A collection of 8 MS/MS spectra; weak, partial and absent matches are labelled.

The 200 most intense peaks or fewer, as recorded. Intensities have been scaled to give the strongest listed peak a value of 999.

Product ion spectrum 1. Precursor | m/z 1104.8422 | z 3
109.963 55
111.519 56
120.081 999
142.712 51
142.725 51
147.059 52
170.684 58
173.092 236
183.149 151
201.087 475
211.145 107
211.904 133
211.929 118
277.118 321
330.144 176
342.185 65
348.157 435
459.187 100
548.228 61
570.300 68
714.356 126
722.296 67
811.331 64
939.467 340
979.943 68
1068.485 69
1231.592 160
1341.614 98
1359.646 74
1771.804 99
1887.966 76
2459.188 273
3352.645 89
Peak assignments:
mz,ion
120.081,immonium F
201.087,b2+
348.157,b3+
939.467,y10+
277.118,int(FE)
173.092,a2+
330.144,b3-H2O+
183.149,int(PI-CO)
714.356,y7+
211.145,int(PI)
459.187,b4-H2O+
1771.804,y17+
1341.614,y13-NH3+
570.300,y5+
722.296,b6+
342.185,int(MPI)
548.228,b5+
Match: EAFEAC[+71.0371]MPIFSLMGENIQYQGPAGSGQHTK (low, 60%); else none of these (low, 40%)

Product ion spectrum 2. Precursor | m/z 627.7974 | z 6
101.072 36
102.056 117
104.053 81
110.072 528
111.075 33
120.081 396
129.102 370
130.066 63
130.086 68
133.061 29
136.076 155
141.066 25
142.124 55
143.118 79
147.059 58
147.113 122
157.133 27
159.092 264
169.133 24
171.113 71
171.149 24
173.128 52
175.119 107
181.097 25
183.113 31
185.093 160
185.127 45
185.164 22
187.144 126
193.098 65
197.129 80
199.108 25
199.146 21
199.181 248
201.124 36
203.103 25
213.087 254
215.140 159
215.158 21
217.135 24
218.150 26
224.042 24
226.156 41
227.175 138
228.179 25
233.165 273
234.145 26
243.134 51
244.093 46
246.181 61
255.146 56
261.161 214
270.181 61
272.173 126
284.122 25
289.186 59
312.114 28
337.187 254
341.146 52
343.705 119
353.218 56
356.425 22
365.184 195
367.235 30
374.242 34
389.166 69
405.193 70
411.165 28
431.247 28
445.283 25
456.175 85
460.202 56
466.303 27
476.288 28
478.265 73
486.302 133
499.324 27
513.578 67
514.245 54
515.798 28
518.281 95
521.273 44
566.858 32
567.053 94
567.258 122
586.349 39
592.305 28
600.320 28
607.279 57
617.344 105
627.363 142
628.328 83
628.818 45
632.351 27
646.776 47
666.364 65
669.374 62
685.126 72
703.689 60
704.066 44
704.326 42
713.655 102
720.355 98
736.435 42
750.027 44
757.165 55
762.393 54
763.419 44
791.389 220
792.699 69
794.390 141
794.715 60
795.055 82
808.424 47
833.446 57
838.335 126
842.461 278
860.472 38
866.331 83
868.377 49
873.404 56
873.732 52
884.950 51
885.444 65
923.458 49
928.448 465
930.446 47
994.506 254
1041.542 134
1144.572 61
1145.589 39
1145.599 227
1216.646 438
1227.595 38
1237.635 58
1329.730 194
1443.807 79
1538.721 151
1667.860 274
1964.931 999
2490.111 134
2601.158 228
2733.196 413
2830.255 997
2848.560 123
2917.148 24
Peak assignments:
mz,ion
1964.931,y15+
2830.255,y23+
110.072,immonium H
928.448,y7+
2733.196,y22+
120.081,immonium F
233.165,int(LF-CO)
159.092,immonium W
213.087,int(PD)
199.181,a2+
2601.158,y21-NH3+
791.389,y6+
261.161,int(LF)
185.093,int(PD-CO)
215.140,int(TI)
1538.721,y11+
227.175,b2+
1041.542,y8+
2490.111,y20+
486.302,y4+
272.173,y2+
187.144,int(TI-CO)
102.056,immonium E
175.119,y1+
617.344,y5+
518.281,int(LFAW)
456.175,int(PDQD)
104.053,immonium M
197.129,int(VP)
143.118,int(AV-CO)
171.113,int(AV)
405.193,int(FAW)
389.166,int(AWM)
513.578,y11+++
1144.572,b10+
833.446,b7+
255.146,y2-NH3+
873.404,y21+++
460.202,int(AWMA)
762.393,b6+
873.732,y21+++ isotope
341.146,int(PDQ)
244.093,int(DQ)
521.273,y8++
101.072,immonium Q
374.242,b3+
111.075,immonium H isotope
600.320,y5-NH3+
312.114,int(C[+71.0371]H)
411.165,int(EGSH)
445.283,b4+
199.108,int(PT)
228.179,b2+ isotope
181.097,int(PT-H2O)
169.133,int(VP-CO)
Match: ILFAWMAVPDQDEGSHPTIDC[+71.0371]HWIHC[+71.0371]MTLPR (high, 90%)
Protein: Sucrose-6-phosphate hydrolase (sacA, P07819)
Residues: 295-325

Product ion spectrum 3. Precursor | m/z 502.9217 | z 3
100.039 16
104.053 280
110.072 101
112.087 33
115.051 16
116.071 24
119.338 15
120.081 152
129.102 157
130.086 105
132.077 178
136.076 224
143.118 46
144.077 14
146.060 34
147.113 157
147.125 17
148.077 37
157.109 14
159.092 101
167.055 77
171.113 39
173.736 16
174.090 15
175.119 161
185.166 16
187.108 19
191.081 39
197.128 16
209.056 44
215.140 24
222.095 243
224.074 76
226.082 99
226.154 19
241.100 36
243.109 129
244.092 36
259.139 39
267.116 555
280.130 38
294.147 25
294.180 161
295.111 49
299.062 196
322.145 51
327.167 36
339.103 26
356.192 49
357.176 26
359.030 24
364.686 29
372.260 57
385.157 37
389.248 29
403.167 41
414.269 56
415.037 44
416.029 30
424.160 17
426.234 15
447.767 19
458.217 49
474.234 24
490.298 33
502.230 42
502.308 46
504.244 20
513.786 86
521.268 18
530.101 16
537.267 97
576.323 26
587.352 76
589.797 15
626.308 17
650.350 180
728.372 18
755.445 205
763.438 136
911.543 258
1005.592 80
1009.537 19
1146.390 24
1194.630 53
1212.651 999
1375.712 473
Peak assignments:
mz,ion
1212.651,y10+
267.116,a2+
1375.712,y11+
104.053,immonium M
911.543,y8+
136.076,immonium Y
755.445,y7+
294.180,y5++
175.119,y1+
159.092,immonium W
513.786,y9++
587.352,y5+
1194.630,y10-H2O+
458.217,int(WDR)
295.111,b2+
259.139,y2-NH3+
490.298,y4+
112.087,immonium R-NH3
389.248,y3+
215.140,int(TI)
1009.537,y9-NH3+
447.767,y8-NH3++
197.128,int(TI-H2O)
157.109,y1-H2O+
Match: MYWDRPAPTITR (very high, 99%)
Error: -1.1 ppm
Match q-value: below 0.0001
Protein: Type II methyltransferase M1.BsuMI (ydiO, O34939)
Residues: 350-361
Order not fixed by the main ion series: P6-A7, I10-T11

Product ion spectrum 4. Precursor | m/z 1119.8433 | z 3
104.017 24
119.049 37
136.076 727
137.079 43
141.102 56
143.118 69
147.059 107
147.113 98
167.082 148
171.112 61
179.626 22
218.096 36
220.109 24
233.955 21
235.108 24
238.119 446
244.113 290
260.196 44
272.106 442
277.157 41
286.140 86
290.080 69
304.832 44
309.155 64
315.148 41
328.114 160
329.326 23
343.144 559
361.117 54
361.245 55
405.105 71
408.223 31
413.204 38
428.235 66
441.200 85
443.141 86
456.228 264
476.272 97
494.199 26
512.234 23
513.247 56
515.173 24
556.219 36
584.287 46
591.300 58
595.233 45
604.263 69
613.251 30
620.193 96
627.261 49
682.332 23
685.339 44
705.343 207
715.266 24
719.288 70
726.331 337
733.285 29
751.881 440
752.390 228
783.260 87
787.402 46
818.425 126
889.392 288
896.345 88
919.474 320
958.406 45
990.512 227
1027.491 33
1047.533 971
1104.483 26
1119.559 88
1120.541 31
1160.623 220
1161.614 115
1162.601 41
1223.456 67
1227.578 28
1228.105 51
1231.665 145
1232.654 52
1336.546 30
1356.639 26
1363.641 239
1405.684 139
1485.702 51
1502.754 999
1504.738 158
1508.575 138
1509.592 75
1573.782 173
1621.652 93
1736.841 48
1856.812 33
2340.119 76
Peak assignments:
mz,ion
1502.754,y14+
1047.533,y10+
136.076,immonium Y
343.144,int(APC[+71.0371])
272.106,int(PC[+71.0371])
751.881,y14++
726.331,b7+
919.474,y8+
244.113,int(PC[+71.0371]-CO)
889.392,b8+
456.228,int(PC[+71.0371]AL)
752.390,y14++ isotope
990.512,y9+
1160.623,y11+
705.343,y6+
1573.782,y15+
328.114,int(DPD)
1231.665,y12+
1405.684,y13+
1508.575,b13+
818.425,y7+
147.113,y1+
476.272,y4+
1621.652,b14+
443.141,int(DPDD)
286.140,b3+
441.200,int(PDDI)
1509.592,b13+ isotope
405.105,int(DC[+71.0371]D)
604.263,int(PDDIY)
143.118,a2+
290.080,int(DC[+71.0371])
171.112,b2+
591.300,y5+
513.247,int(PC[+71.0371]ALG)
361.245,y3+
1736.841,y16+
584.287,int(PC[+71.0371]ALGA)
787.402,y15++
595.233,b6-H2O+
958.406,b9-H2O+
260.196,y2+
137.079,immonium Y isotope
277.157,int(IY)
613.251,b6+
1104.483,b10+
235.108,int(YA)
Match: AVDPDDIYSQDC[+71.0371]DIYAPC[+71.0371]ALGATINDDTIK (high, 90%)
Protein: Leucine dehydrogenase (yqiT, P54531)
Residues: 220-249

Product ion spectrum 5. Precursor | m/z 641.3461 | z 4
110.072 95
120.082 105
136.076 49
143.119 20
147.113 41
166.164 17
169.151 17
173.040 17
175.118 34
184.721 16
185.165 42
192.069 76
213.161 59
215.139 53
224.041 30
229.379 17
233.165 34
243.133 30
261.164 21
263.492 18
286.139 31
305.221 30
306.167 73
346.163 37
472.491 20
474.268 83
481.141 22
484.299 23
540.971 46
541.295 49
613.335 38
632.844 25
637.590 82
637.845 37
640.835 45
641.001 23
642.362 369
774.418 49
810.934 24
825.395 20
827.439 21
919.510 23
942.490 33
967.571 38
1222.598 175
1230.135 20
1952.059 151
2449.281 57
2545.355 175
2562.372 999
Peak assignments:
mz,ion
2562.372,parent+
1952.059,b17+
110.072,immonium H
474.268,y4+
306.167,y5++
2449.281,y21+
215.139,a2+
540.971,y14+++
613.335,b16+++
175.118,y1+
942.490,b8+
243.133,b2+
810.934,y14++
919.510,b16++
827.439,b14++
Match: LEIVRESDAILREEIANHGLER (high, 90%)
Error: -0.3 ppm
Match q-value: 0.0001
Protein: GMP synthase [glutamine-hydrolyzing] (guaA, P29727)
Residues: 409-430
Order not fixed by the main ion series: I3-D8, A9-E14, I15-A16, G19-E21

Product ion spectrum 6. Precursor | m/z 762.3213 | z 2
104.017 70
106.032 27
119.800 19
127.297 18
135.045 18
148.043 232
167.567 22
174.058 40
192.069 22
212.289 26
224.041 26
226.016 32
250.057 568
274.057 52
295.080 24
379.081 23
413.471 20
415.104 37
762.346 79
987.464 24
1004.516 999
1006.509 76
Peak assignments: -
Match: no confident match

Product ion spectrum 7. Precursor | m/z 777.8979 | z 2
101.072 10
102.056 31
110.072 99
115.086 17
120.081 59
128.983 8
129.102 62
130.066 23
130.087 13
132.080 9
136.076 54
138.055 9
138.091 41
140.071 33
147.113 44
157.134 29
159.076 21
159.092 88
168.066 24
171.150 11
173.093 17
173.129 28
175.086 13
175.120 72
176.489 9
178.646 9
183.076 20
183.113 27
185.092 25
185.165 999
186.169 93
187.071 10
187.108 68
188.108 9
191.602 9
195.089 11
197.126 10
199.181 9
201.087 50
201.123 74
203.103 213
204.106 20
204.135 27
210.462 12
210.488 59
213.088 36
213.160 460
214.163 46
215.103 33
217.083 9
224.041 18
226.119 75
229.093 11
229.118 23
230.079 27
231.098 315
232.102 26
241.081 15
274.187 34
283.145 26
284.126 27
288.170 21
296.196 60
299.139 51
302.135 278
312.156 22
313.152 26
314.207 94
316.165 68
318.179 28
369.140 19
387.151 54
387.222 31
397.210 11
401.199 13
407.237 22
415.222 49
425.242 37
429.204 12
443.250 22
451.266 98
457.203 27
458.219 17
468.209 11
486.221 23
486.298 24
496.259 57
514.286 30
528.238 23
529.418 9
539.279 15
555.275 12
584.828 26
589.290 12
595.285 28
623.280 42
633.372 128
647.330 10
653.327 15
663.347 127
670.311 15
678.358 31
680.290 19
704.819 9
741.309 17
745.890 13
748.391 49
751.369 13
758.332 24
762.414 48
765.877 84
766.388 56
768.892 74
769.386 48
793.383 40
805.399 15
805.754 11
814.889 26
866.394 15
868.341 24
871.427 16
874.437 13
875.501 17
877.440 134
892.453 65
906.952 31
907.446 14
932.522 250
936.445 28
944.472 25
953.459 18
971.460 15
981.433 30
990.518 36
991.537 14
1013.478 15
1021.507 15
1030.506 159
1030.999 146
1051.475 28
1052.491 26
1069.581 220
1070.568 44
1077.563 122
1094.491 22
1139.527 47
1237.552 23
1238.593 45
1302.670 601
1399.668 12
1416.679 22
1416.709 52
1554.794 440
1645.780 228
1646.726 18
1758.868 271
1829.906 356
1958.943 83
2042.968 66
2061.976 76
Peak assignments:
mz,ion
1554.794,parent+
932.522,y8+
1069.581,y9+
663.347,y5+
110.072,immonium H
451.266,y3+
768.892,parent-H2O++
175.120,y1+
892.453,b9+
136.076,immonium Y
387.151,b4+
201.087,b2+
762.414,y6+
623.280,b6+
793.383,b8+
102.056,a1+
595.285,a6+
584.828,y10++
486.221,b5+
183.076,b2-H2O+
369.140,b4-H2O+
173.093,a2+
875.501,y7+
874.437,b9-H2O+
468.209,b5-H2O+
Match: EAADVHGLVPDYLR (very high, 99%)
Error: -1.6 ppm
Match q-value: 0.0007
Protein: tRNA threonylcarbamoyladenosine biosynthesis protein TsaB (tsaB, O05516)
Residues: 203-216
Order not fixed by the main ion series: E1-A2, A3-D4, P10-D11, Y12-L13

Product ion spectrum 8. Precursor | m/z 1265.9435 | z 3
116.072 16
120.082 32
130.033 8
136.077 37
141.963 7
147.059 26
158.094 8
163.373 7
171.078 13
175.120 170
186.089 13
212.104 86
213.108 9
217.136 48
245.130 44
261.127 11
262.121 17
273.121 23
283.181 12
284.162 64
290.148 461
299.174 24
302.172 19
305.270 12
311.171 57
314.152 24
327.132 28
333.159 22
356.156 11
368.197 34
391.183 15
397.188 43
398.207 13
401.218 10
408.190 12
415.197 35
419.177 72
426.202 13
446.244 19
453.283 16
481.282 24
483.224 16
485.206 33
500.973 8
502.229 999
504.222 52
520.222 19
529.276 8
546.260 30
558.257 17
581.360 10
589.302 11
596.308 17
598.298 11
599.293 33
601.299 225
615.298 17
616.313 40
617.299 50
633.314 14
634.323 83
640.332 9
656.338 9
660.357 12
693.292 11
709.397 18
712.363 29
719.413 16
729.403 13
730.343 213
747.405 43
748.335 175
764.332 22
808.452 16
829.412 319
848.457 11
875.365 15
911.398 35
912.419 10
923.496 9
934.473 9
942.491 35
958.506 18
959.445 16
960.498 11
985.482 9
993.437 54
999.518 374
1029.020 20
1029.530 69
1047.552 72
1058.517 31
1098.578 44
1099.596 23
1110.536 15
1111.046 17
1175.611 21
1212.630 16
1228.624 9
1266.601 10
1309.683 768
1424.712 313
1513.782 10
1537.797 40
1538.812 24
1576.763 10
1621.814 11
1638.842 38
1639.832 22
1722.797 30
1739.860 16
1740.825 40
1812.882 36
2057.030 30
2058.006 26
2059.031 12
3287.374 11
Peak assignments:
mz,ion
502.229,y4+
1309.683,y12+
290.148,y2+
999.518,y9+
829.412,y7+
1424.712,y13+
601.299,y5+
730.343,y6+
748.335,int(PFC[+71.0371]TID)
175.120,y1+
212.104,int(PN)
634.323,b6+
1047.552,b10+
419.177,int(PFC[+71.0371])
284.162,b3-H2O+
311.171,int(PNV)
617.299,b6-NH3+
217.136,int(PF-CO)
245.130,int(PF)
1098.578,y10+
747.405,b7+
616.313,b6-H2O+
1537.797,y14+
1638.842,y15+
136.077,immonium Y
1812.882,y16+
942.491,y8+
368.197,int(PNVG)
485.206,y4-NH3+
120.082,immonium F
546.260,b5-NH3+
2057.030,y18+
1722.797,b17-NH3+
327.132,int(DPN)
1538.812,y14+ isotope
299.174,int(NAI)
481.282,int(PNVGI)
273.121,y2-NH3+
333.159,int(FNA)
1639.832,y15+ isotope
1175.611,b12+
1029.020,y18++
446.244,int(LFNA)
302.172,b3+
520.222,int(PFC[+71.0371]T)
958.506,b9-H2O+
1111.046,y19++ isotope
262.121,int(FN)
719.413,a7+
1212.630,y11+
1110.536,y19++
633.314,int(PFC[+71.0371]TI)
171.078,b2-H2O+
729.403,b7-H2O+
426.202,int(DPNV)
186.089,int(NA)
1621.814,y15-NH3+
848.457,b8+
598.298,y11-NH3++
261.127,int(YP)
1576.763,b16+
213.108,int(PN) isotope
158.094,y1-NH3+
Match: STLFNAITQAGAESANYPFC[+71.0371]TIDPNVGIVEVPDDR (high, 90%)
Protein: Ribosome-binding ATPase YchF (ychF, P37518)
Residues: 16-50

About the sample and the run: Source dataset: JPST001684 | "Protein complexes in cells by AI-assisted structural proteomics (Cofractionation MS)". The sample was sourced from Bacillus subtilis subsp. subtilis str. 168. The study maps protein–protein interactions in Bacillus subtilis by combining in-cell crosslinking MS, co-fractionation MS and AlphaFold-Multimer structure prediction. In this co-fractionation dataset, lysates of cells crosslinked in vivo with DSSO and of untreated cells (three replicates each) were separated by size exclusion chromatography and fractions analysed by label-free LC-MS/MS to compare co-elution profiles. Protease used: trypsin. Acquisition instrument: Q Exactive.